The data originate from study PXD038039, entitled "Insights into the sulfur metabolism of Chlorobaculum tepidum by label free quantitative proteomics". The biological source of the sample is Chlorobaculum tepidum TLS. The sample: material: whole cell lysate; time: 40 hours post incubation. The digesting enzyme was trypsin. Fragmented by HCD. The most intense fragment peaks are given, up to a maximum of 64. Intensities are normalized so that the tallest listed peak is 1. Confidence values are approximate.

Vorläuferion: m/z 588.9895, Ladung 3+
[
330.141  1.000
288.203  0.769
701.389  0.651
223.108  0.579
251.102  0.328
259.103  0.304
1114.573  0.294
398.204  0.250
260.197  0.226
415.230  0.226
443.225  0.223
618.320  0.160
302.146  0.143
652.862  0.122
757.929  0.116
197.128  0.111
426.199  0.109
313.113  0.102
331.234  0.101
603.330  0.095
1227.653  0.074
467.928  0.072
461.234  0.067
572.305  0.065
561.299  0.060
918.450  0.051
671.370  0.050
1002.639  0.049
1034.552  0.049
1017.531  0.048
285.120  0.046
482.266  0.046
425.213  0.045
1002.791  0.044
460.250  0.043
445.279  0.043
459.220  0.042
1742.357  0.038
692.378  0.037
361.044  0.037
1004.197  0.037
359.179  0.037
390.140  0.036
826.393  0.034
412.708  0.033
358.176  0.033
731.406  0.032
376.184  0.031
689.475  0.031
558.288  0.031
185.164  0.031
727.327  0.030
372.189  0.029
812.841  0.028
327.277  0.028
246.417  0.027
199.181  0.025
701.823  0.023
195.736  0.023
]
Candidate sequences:
1. SYLPVIEPLLGTGDLR with a sodium ion in place of a proton (+21.982 Da); the site is not settled, 90%
Protein's organism: Chlorobaculum tepidum
Neutral mass: 1763.947 Da
Matched peaks: y2 (288.203); y4 (460.250); y5 (561.299); y6 (618.320); y7 (731.406); y11++ (603.330); y12++ (652.862); y13++ (701.389); y13+++ (467.928); y14++ (757.929); b2 (251.102); b4 (461.234); b9 (1034.552); y13-H2O++ (692.378); b4-H2O (443.225); a2 (223.108); int PV (197.128); int PVIE(na)P (558.288); int PVIE(na)PL (671.370)